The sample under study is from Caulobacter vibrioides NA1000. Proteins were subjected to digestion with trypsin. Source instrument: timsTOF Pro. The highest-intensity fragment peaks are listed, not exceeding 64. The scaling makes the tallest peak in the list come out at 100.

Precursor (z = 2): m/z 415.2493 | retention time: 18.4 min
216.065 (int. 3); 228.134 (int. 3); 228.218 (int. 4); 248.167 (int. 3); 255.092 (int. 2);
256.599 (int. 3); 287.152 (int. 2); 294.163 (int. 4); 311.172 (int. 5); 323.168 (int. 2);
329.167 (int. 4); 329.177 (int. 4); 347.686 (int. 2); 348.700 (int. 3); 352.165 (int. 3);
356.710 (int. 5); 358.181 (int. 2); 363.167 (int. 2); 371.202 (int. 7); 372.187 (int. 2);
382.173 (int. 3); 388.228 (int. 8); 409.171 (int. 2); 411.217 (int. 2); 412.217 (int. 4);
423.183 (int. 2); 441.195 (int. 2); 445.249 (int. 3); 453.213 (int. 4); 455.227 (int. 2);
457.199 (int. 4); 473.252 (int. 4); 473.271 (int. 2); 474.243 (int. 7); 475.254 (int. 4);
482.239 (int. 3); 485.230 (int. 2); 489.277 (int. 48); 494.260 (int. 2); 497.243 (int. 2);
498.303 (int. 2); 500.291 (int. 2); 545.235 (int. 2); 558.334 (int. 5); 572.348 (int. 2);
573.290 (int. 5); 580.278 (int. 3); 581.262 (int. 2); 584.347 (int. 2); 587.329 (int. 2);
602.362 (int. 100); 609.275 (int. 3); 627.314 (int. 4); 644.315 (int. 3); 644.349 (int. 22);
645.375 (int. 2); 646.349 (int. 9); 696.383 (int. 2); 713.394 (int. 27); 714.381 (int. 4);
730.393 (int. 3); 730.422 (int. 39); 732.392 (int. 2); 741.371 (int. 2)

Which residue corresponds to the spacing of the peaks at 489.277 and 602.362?
The gap is 113.085, which matches leucine or isoleucine (L/I), residue mass 113.084.

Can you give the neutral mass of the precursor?
It is 828.484 Da, since (m/z − 1.00728) × 2 gives that value.

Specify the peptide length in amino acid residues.
Residue count: 7.

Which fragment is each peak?
388.228 is y3 +NVR, 489.277 is y4 +T, 602.362 is y5 +L, 730.422 is y6 +Q, 228.134 is b2 +VQ, 371.202 is y3-17, 584.347 is y5-18, 713.394 is y6-17, 356.710 is y6-18^2

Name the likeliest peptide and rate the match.
VQLTNVR (0.95)